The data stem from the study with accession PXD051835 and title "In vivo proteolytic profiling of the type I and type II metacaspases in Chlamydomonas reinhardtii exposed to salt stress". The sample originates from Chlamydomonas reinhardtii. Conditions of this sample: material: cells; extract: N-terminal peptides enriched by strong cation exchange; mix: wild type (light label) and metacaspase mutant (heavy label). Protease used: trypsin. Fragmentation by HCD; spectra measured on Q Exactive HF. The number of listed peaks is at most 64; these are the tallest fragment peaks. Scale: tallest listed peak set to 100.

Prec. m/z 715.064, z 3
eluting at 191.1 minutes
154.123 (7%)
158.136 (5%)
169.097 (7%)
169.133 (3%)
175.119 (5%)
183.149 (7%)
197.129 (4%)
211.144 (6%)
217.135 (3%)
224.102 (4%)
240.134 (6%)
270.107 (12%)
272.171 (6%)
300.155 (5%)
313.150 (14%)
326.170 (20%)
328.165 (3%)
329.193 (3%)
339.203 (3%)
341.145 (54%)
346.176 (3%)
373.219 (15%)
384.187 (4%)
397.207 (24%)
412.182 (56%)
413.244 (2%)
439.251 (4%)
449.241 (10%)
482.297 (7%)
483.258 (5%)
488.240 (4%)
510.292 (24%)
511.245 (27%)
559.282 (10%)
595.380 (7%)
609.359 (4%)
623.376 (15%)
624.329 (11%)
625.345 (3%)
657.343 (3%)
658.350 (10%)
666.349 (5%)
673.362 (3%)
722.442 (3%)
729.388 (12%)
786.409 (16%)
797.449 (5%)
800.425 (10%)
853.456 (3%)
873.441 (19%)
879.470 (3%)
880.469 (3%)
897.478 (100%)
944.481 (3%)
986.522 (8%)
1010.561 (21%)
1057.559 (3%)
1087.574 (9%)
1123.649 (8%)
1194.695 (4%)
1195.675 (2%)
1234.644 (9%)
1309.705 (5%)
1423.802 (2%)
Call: [Gln->pyro-Glu]-QSAAAVLPLDAILPAAVADTPR
Assignment confidence: 99%
Also possible: -
PTMs: cyclisation to pyroglutamate on the N-terminus | Elemental formula: C96H159N25O30 | Explained intensity: 77% | Bond coverage: 16 of 21 | Source protein: Sphingomyelin phosphodiesterase 4 (CHLRE_06g278126v5, A0A2K3DNY6) | Protein positions: 923-944 | Taxon: Chlamydomonas reinhardtii | Neutral mass: 2142.170 Da | Order taken from the database: Q1-A3, P8-L9, D10-A11, A18-D19
Fragment annotation:
| m/z | ion |
|---|---|
| 169.097 | int. PA |
| 175.119 | y(1) |
| 183.149 | int. LP-CO |
| 211.144 | int. LP |
| 240.134 | int. PAA |
| 270.107 | b(3) |
| 272.171 | y(2) |
| 300.155 | int. LDA |
| 313.150 | a(4) |
| 326.170 | int. PLD |
| 339.203 | int. PAAV |
| 341.145 | b(4) |
| 373.219 | y(3) |
| 384.187 | a(5) |
| 397.207 | int. PLDA |
| 412.182 | b(5) |
| 439.251 | int. LPLD |
| 449.241 | y(9)(2+) |
| 483.258 | a(6) |
| 510.292 | int. PLDAI |
| 511.245 | b(6) |
| 559.282 | y(5) |
| 623.376 | int. PLDAIL |
| 624.329 | b(7) |
| 658.350 | y(6) |
| 729.388 | y(7) |
| 800.425 | y(8) |
| 879.470 | y(9)-H2O |
| 880.469 | y(9)-H2O+i |
| 897.478 | y(9) |
| 1010.561 | y(10) |
| 1123.649 | y(11) |
| 1309.705 | y(13) |